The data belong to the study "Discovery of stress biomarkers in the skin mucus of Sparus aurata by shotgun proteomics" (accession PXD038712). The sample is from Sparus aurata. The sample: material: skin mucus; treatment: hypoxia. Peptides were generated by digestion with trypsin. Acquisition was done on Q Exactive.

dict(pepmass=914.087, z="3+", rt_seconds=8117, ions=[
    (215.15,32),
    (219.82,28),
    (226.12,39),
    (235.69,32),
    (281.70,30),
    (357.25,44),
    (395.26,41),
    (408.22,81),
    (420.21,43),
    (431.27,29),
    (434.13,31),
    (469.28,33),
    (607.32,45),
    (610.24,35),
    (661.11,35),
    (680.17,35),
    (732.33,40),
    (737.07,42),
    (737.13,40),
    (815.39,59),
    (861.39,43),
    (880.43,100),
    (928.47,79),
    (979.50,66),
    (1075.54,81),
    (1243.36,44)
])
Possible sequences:
- QPFSQSGQYVNDDQAFLFTFSGEK (prob. 0.90)
Elemental formula: C124H174N30O41; Calculated monoisotopic mass: 2739.2453 Da; Cleavages seen: 6 of 23; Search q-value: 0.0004
Marked peaks: y4 = 420.21; y7 = 815.39; y8 = 928.47; y9 = 1075.54; b2 = 226.12; b7 = 732.33